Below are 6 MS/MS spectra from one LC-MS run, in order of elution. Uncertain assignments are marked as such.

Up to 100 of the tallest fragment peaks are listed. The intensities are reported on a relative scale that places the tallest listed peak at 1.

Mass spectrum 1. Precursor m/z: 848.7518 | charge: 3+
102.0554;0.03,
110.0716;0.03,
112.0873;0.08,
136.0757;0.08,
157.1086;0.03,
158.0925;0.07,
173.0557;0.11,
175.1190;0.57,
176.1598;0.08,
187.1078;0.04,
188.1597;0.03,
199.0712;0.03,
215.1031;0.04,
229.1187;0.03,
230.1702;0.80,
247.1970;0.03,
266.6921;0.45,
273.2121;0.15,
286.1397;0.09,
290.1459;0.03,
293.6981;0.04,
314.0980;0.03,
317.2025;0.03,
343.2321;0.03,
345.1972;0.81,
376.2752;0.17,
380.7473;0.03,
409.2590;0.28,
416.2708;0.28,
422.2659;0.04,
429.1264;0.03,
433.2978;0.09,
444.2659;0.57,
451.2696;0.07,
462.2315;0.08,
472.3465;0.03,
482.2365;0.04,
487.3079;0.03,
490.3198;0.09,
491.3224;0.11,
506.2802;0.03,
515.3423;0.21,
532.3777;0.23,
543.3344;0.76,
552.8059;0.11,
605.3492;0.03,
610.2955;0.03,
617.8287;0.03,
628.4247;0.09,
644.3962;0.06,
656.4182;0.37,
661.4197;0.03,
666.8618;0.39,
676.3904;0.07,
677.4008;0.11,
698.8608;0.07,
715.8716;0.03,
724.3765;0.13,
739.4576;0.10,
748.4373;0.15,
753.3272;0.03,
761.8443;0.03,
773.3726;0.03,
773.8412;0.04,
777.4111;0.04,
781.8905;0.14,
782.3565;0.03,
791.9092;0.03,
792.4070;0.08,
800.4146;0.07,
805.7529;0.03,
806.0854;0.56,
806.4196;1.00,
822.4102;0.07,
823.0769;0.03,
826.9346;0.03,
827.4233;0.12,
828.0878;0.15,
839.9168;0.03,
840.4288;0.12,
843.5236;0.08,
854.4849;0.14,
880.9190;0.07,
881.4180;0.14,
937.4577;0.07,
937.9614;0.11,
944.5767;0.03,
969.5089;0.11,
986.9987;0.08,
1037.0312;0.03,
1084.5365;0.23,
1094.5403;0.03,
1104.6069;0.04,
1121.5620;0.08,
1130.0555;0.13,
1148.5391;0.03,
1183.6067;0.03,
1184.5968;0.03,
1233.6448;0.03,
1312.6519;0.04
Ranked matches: {"[+229.1629]-DVVLM[+15.9949]DDDVEC[+57.0215]TM[+15.9949]VEK[+229.1629]R": "very likely"}
Elemental formula: C99[13C]8H180N24[15N]2O38S3; Bond coverage: 9 of 16; Species: Mus musculus; Stretches of unproven order: M5-D8, V9-M13
Assigned peaks: immonium E at 102.06, immonium R-NH3 at 112.09, y1-H2O at 157.11, y1-NH3 at 158.09, y1 at 175.12, whole tag at 230.17, y2++ at 266.69, a1 at 317.20, b1 at 345.20, y4++ at 380.75, a2 at 416.27, b2 at 444.27, a3 at 515.34, y2 at 532.38, b3 at 543.33, a4 at 628.42, y3-NH3 at 644.40, b4 at 656.42, y3 at 661.42, y9-CH4SO++ at 666.86, y9++ at 698.86, b5-CH4SO at 739.46, prec-CH4SO+++ at 827.42, y5-CH4SO at 843.52, b6-CH4SO at 854.48, y6-CH4SO at 944.58, b7-CH4SO at 969.51, b8-CH4SO at 1084.54, y7-CH4SO at 1104.61, b8 at 1148.54, b9-CH4SO at 1183.61, y8-CH4SO at 1233.64, b10-CH4SO at 1312.65

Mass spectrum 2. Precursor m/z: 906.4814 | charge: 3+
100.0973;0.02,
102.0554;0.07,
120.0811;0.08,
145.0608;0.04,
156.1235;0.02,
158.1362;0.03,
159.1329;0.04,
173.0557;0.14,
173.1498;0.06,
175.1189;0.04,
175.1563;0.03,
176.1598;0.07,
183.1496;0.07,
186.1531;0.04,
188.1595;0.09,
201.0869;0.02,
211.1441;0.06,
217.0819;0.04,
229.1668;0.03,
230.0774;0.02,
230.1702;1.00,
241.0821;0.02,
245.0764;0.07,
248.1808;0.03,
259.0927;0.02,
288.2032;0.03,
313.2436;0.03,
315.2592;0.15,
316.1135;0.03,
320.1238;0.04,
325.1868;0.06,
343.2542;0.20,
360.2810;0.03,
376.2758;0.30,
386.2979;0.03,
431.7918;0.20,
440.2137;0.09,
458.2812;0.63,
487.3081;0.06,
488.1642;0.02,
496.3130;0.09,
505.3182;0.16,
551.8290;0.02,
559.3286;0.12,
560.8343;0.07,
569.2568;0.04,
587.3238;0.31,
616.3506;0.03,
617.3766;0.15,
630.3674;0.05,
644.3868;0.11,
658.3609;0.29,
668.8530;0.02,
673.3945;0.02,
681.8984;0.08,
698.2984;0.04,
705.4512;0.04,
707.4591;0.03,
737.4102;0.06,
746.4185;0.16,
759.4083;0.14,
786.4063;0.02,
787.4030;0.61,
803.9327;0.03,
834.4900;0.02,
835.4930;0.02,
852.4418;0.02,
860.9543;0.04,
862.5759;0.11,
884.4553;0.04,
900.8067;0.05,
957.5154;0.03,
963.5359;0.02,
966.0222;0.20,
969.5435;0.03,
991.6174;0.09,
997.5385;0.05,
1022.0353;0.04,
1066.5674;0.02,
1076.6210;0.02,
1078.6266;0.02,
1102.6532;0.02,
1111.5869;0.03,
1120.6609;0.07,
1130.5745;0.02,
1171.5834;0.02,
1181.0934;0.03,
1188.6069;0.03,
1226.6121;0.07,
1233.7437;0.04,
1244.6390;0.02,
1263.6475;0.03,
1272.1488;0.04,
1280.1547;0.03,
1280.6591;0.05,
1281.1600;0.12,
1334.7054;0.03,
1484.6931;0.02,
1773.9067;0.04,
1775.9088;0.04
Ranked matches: {"[+229.1629]-IDEAEPLNDEELEEK[+229.1629]EK[+229.1629]": "near certain"}
Elemental formula: C109[13C]12H196N23[15N]3O43; Bond coverage: 16 of 16; Species: Mus musculus; Stretches of unproven order: none
Assigned peaks: immonium E at 102.06, int. PL-CO at 183.15, int. EA at 201.09, int. PL at 211.14, int. DE-CO at 217.08, int. ND at 230.08, whole tag at 230.17, int. EE-H2O at 241.08, int. DE at 245.08, int. EE at 259.09, a1 at 315.26, int. DEA at 316.11, int. PLN at 325.19, b1 at 343.25, y1 at 376.28, y3++ at 431.79, int. PLND at 440.21, b2 at 458.28, y2-H2O at 487.31, int. NDEE at 488.16, y4++ at 496.31, y2 at 505.32, y5-H2O++ at 551.83, a3 at 559.33, y5++ at 560.83, int. PLNDE at 569.26, b3 at 587.32, int. EEK[+229.1629] at 616.35, y6++ at 617.38, a4 at 630.37, b4 at 658.36, y7++ at 681.90, int. PLNDEE at 698.30, y8-H2O++ at 737.41, y8++ at 746.42, a5 at 759.41, b5 at 787.40, y9++ at 803.93, y10-NH3++ at 852.44, y10++ at 860.95, y3 at 862.58, b6 at 884.46, prec-NH3+++ at 900.81, y12-NH3++ at 957.52, y12++ at 966.02, a7 at 969.54, y4 at 991.62, b7 at 997.54, y13-NH3++ at 1022.04, y5-H2O at 1102.65, b8 at 1111.59, y5 at 1120.66, y15++ at 1130.57, b16++ at 1171.58, b9 at 1226.61, y6 at 1233.74, b11 at 1484.69

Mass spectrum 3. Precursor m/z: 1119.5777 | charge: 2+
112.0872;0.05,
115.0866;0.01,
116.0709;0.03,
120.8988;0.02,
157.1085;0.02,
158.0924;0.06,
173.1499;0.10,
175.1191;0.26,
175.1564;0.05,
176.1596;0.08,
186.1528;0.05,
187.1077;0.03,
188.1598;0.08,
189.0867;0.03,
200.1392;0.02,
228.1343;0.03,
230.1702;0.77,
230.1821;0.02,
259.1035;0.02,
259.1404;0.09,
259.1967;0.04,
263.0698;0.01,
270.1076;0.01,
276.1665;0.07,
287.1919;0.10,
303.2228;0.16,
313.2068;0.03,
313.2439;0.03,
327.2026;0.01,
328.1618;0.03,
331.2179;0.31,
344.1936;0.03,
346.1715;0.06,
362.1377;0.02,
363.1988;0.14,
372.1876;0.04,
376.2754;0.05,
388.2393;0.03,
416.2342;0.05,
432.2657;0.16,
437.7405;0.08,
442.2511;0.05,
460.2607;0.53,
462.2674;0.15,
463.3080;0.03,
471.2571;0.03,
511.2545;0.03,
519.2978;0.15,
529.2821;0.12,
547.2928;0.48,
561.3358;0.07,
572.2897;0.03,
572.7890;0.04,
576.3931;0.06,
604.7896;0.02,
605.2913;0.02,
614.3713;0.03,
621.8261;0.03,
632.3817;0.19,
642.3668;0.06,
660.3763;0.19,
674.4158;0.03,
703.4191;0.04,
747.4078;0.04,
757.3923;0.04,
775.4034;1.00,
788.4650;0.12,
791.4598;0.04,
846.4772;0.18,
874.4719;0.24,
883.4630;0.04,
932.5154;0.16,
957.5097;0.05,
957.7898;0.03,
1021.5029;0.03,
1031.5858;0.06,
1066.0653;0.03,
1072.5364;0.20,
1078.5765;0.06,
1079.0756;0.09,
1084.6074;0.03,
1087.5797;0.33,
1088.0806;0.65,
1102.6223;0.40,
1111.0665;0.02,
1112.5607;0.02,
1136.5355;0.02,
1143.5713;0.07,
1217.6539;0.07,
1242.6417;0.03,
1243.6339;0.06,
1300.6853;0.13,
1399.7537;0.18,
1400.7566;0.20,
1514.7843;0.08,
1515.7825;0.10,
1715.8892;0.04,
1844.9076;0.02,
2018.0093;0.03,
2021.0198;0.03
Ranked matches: {"[+229.1629]-TESIDVM[+15.9949]DAVGSNIVVSTR": "near certain"}
Elemental formula: C90[13C]4H161N24[15N]O35S; Bond coverage: 17 of 18; Species: Mus musculus; Stretches of unproven order: G11-S12
Assigned peaks: immonium R-NH3 at 112.09, y1-H2O at 157.11, y1-NH3 at 158.09, y1 at 175.12, int. VS at 187.11, int. ST at 189.09, int. NI-CO at 200.14, int. NI at 228.13, whole tag at 230.17, int. GSN at 259.10, y2-NH3 at 259.14, int. M[+15.9949]D at 263.07, y2 at 276.17, a1 at 303.22, int. NIV at 327.20, b1 at 331.22, y3-NH3 at 346.17, int. DVM[+15.9949] at 362.14, y3 at 363.20, int. GSNI at 372.19, a2 at 432.27, b2-H2O at 442.25, b2 at 460.26, y4 at 462.27, a3 at 519.30, b3-H2O at 529.28, b3 at 547.29, y5 at 561.34, a4 at 632.38, b4-H2O at 642.37, b4 at 660.38, y6 at 674.42, a5 at 747.41, b5-H2O at 757.39, b5 at 775.40, y7 at 788.47, a6 at 846.48, b6 at 874.47, y9 at 932.52, b7-CH4SO at 957.51, b7 at 1021.50, y10 at 1031.59, b8-CH4SO at 1072.54, y11-H2O at 1084.61, prec-CH4SO++ at 1087.58, prec-CH4SO++ iso1 at 1088.08, y11 at 1102.62, prec-NH3++ at 1111.07, b8 at 1136.54, b9-CH4SO at 1143.57, y12 at 1217.65, b10-CH4SO at 1242.64, y13-CH4SO at 1300.69, y14-CH4SO at 1399.75, y14-CH4SO iso1 at 1400.76, y15-CH4SO at 1514.78, y15-CH4SO iso1 at 1515.78

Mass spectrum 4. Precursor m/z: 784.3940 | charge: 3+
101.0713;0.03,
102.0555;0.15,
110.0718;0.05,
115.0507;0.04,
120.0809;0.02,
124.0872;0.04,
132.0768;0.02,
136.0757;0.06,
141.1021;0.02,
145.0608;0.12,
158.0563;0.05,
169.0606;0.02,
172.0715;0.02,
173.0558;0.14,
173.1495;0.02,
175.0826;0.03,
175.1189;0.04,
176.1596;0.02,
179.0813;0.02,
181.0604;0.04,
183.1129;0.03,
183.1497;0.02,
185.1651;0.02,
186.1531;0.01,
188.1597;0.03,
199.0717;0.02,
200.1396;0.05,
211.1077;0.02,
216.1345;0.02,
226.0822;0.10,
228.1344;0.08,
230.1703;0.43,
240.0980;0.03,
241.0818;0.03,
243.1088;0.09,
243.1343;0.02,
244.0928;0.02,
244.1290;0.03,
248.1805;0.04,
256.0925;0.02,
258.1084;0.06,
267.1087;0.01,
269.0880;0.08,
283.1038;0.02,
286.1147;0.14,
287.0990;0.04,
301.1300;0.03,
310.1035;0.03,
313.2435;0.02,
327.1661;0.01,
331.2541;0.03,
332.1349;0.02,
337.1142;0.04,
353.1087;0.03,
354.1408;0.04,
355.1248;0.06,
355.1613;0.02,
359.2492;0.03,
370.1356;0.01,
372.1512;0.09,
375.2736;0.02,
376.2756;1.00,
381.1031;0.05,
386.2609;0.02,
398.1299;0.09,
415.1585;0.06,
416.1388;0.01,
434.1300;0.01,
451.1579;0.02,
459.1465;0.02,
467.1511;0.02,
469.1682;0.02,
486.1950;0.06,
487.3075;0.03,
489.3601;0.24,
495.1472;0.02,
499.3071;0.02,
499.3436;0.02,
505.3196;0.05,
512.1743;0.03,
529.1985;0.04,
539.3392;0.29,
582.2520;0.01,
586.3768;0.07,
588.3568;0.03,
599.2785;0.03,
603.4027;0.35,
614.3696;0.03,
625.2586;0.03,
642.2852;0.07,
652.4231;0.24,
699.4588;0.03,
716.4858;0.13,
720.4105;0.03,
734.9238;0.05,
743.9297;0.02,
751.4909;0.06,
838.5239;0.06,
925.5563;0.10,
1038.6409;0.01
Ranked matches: unassigned

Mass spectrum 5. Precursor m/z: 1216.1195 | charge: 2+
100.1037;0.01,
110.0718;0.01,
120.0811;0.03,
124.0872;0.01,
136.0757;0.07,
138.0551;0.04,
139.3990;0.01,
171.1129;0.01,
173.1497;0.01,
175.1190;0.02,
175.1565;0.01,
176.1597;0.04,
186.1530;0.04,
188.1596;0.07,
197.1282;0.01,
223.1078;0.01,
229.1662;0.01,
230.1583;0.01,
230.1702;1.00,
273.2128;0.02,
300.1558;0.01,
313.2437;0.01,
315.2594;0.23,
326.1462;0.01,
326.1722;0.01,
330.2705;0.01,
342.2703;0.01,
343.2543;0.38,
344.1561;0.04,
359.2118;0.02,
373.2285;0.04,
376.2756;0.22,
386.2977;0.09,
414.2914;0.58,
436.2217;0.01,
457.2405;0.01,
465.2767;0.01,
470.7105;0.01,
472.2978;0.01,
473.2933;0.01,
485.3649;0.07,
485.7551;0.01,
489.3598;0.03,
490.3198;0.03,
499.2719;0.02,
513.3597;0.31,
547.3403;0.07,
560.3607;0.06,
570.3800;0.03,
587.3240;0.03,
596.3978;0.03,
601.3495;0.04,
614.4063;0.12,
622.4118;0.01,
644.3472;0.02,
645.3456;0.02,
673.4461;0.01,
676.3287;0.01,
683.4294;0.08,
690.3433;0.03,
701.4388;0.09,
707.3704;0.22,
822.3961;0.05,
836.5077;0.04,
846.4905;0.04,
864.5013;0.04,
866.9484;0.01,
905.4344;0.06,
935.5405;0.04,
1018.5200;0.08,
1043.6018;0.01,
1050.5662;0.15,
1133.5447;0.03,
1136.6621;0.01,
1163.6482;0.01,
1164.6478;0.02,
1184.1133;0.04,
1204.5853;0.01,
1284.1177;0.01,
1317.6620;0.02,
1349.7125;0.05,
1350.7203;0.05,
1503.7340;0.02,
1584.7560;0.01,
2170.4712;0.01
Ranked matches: {"[+229.1629]-LAVTSYADIADLM[+15.9949]DC[+57.0215]GNK[+229.1629]": "near certain"}
Elemental formula: C98[13C]8H173N23[15N]2O35S2; Bond coverage: 15 of 17; Species: Mus musculus; Stretches of unproven order: A10-D11, L12-M13
Assigned peaks: immonium Y at 136.08, int. AV at 171.11, whole tag at 230.17, int. ADI at 300.16, a1 at 315.26, b1 at 343.25, y1 at 376.28, a2 at 386.30, b2 at 414.29, y2-NH3 at 473.29, a3 at 485.36, y2 at 490.32, b3 at 513.36, y3 at 547.34, b4-H2O at 596.40, b4 at 614.41, a5 at 673.45, b5-H2O at 683.43, y4-NH3 at 690.34, b5 at 701.44, y4 at 707.37, y5 at 822.40, a6 at 836.51, b6-H2O at 846.49, b6 at 864.50, y6-CH4SO at 905.43, b7 at 935.54, y7-CH4SO at 1018.52, b8 at 1050.57, y8-CH4SO at 1133.54, b9 at 1163.65, b9 iso1 at 1164.65, prec-CH4SO++ at 1184.11, y9-CH4SO at 1204.59, y10-CH4SO at 1317.66, b11 at 1349.71, b11 iso1 at 1350.72, y12-CH4SO at 1503.73

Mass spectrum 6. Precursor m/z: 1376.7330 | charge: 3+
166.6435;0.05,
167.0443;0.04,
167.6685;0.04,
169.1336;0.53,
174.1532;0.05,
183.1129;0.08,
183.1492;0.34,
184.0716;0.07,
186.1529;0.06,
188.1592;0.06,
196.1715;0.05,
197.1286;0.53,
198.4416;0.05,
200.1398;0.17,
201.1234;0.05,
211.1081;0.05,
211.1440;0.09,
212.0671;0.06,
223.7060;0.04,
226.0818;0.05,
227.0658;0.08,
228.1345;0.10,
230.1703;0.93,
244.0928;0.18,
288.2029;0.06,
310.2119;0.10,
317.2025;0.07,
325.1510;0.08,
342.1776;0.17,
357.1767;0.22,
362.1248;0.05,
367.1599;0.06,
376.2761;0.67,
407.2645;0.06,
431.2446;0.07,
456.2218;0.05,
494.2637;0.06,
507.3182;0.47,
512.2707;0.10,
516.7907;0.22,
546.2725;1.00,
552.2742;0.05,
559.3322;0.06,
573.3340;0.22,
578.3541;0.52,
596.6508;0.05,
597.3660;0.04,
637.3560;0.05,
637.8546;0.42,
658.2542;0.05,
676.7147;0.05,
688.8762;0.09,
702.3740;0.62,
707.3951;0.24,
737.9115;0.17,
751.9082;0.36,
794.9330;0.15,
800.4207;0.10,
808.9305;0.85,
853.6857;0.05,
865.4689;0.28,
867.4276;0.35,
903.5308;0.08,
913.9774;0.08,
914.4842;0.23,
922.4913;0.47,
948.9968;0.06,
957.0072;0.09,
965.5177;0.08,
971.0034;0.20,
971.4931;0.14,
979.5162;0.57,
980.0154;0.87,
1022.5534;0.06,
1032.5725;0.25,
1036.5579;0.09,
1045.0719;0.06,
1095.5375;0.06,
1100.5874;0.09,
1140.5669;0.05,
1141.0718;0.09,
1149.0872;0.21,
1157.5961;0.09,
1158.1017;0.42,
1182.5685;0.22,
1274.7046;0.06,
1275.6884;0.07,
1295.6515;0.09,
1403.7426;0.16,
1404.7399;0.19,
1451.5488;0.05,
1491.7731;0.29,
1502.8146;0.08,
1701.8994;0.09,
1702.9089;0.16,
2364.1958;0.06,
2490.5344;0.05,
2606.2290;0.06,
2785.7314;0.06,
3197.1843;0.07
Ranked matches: {"[+229.1629]-SNDK[+229.1629]ELEEVNLNNIQDIPIPVLSDLC[+57.0215]EAMK[+229.1629]": "near certain"}
Elemental formula: C170[13C]12H302N41[15N]3O59S2; Bond coverage: 25 of 29; Species: Mus musculus; Stretches of unproven order: I14-Q15, P18-I19, P20-V21, D24-L25
Assigned peaks: int. PV-CO at 169.13, int. LS-H2O at 183.11, int. IP-CO at 183.15, int. PV at 197.13, int. NL-CO at 200.14, int. LS at 201.12, int. IP at 211.14, int. NL at 228.13, whole tag at 230.17, int. QD at 244.09, int. IPV at 310.21, b1 at 317.20, int. NLN at 342.18, int. IQD at 357.18, y1 at 376.28, int. PIPV at 407.26, b2 at 431.24, int. NLNN at 456.22, y2 at 507.32, int. PVLSD at 512.27, b5++ at 516.79, b3 at 546.27, b6++ at 573.33, y3 at 578.35, b7++ at 637.85, b8++ at 702.37, y4 at 707.40, b9++ at 751.91, b10-NH3++ at 800.42, b10++ at 808.93, b11++ at 865.47, y5 at 867.43, b4 at 903.53, b12-NH3++ at 913.98, b12++ at 922.49, y15-NH3++ at 957.01, y15++ at 965.52, b13-NH3++ at 971.00, b13++ at 979.52, b13++ iso1 at 980.02, b5 at 1032.57, y7 at 1095.54, b16-NH3++ at 1149.09, b16++ at 1157.60, y8 at 1182.57, b7 at 1274.70, y9 at 1295.65, b8 at 1403.74, b8 iso1 at 1404.74, y11 at 1491.77, b9 at 1502.81, y13 at 1701.90, y13 iso1 at 1702.91

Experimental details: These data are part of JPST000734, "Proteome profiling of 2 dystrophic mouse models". Material from Mus musculus was analysed. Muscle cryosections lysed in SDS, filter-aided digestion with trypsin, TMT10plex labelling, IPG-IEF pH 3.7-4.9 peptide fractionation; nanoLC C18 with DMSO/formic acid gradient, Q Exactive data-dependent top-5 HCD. Experimental condition: strain: C57BL/6 background; material: tibialis anterior muscle; health: mixed: healthy and Duchenne muscular dystrophy models; time: 80 weeks of age; multiplexed genotypes: wild type, mdx, mdx52 (3 mice each); fraction: IEF fraction 15. Proteins were subjected to digestion with trypsin. Fragment spectra were generated by HCD and measured on Q Exactive.